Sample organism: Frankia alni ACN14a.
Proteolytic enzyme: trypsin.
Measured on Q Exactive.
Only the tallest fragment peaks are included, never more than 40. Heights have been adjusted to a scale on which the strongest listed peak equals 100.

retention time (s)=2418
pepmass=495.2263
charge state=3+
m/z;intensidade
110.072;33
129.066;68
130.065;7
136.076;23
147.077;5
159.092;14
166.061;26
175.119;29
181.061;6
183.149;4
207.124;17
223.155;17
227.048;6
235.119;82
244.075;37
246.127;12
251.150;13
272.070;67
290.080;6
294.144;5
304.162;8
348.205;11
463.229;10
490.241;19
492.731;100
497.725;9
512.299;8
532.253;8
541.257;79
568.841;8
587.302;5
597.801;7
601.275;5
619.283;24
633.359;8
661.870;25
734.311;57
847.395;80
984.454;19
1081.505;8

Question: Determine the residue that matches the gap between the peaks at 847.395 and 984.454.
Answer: It works out to 137.059, which fits histidine (H) (residue mass 137.059).

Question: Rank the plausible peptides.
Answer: EC[+57.0215]LPHIDEWER
ID confidence: secure, 99%

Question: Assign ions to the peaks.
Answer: y7++ 492.731 | internal-PH 235.119 | y6 847.395 | y8++ 541.257 | b2-H2O 272.070 | y5 734.311 | Imm-H 110.072 | y1 175.119 | y4 619.283 | y3 490.241 | y7 984.454 | internal-PH-CO 207.124 | internal-HI-CO 223.155 | Imm-W 159.092 | internal-HI 251.150 | internal-LPH 348.205 | internal-PHID 463.229 | y8 1081.505 | y8-H2O++ 532.253 | y2 304.162 | y9++ 597.801 | b2 290.080 | y4-H2O 601.275